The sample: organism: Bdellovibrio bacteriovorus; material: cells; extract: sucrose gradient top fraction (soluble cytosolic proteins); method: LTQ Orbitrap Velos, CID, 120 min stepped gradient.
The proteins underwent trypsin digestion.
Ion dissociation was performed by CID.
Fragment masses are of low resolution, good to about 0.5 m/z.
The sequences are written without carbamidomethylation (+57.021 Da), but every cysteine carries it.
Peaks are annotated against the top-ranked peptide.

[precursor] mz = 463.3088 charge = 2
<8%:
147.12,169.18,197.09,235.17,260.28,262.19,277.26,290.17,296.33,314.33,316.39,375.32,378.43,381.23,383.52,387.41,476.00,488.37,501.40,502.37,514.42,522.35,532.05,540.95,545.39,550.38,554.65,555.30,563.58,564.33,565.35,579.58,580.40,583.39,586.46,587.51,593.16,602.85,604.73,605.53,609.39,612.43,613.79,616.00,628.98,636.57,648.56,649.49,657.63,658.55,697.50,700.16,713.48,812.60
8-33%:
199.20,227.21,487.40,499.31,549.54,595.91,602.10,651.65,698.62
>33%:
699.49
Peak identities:
  147.12 y1 +K
  499.31 y5
  612.43 y6 +L
  699.49 y7 +S
  812.60 y8 +I
  227.21 b2 +LI
  314.33 b3 +S
  583.39 b6 +LGV
  565.35 b6-H2O
  199.20 a2
Best match: LISLGVPVK, probability 0.99
Mods: none
Error: +2.4 ppm
Backbone bonds with an ion: 6 of 8
From protein: DNA polymerase III subunit gamma/tau (dnaX, A0A1Z3N453)
Residues: 506-514
Organism: Bdellovibrio bacteriovorus